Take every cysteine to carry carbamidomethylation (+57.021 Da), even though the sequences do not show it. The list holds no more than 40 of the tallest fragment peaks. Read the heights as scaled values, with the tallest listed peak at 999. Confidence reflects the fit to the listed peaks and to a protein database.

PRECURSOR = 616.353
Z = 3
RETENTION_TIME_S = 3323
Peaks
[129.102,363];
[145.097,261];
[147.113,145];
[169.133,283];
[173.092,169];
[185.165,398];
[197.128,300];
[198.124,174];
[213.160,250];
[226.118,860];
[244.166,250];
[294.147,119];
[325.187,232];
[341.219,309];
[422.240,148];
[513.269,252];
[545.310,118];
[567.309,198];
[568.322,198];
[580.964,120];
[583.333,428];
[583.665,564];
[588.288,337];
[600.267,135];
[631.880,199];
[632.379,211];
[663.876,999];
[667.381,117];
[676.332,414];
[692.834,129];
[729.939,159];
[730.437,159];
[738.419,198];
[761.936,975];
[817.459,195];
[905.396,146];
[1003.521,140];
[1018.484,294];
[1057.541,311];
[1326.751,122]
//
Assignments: 147.11 (y1 +K); 294.15 (y2 +M(+15.99)); 676.33 (y6); 1003.52 (y9 +AQK); 1326.75 (y12 +PLI); 663.88 (y12(2+)); 761.94 (y14(2+) +PV); 583.33 (y16(3+) +PQ); 197.13 (b2 +VP); 325.19 (b3 +Q); 422.24 (b4 +P); 129.10 (y1-H2O); 631.88 (y12-CH4SO(2+)); 729.94 (y14-CH4SO(2+)); 817.46 (y15-NH3(2+)); 169.13 (a2); 632.38 (internal-PQPVPL); 583.67 (y16(3+) isotope); 730.44 (y14-CH4SO(2+) isotope)
Best match: VPQPVPLIAQKPVGEM(+15.99)K
Conf.: near certain, 99%
Alternative assignments: nothing close
From protein: Probable helicase senataxin (SETX, Q7Z333)
Location: 1637-1653
Taxon: Homo sapiens
Observed mass: 1846.037 Da

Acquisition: Sample source (organism): Homo sapiens. Experimental condition: strain: U2OS; treatment: hydroxyurea; time: 24 h; extract: His10-SUMO-2 conjugate purification (denaturing). Enzyme: trypsin. Fragmentation type: HCD.